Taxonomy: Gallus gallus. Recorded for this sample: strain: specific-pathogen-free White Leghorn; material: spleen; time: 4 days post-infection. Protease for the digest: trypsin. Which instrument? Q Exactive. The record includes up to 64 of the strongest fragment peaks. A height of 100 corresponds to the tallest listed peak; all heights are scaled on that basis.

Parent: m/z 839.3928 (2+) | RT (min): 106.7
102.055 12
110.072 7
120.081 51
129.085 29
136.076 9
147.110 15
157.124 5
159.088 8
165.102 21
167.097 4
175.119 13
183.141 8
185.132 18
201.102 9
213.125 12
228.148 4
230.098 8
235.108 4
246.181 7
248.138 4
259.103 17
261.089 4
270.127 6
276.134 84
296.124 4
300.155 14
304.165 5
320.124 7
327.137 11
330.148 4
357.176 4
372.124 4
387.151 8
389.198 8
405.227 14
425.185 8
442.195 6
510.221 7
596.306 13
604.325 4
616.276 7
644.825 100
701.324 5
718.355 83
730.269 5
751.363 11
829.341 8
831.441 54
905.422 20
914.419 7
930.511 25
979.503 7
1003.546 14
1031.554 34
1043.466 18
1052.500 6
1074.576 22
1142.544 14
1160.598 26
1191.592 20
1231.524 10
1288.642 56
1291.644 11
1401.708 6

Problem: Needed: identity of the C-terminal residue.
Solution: Arginine, written R.

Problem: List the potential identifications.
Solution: GAEEMETVIPTDVMR [99%]

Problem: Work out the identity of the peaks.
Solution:
175.119,y1
405.227,y3
718.355,y6
831.441,y7
930.511,y8
1031.554,y9
1160.598,y10
1291.644,y11
387.151,b4
701.324,y6-17
730.269,b7-18
829.341,b8-18
102.055,imm(E)

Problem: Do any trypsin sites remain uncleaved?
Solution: Zero.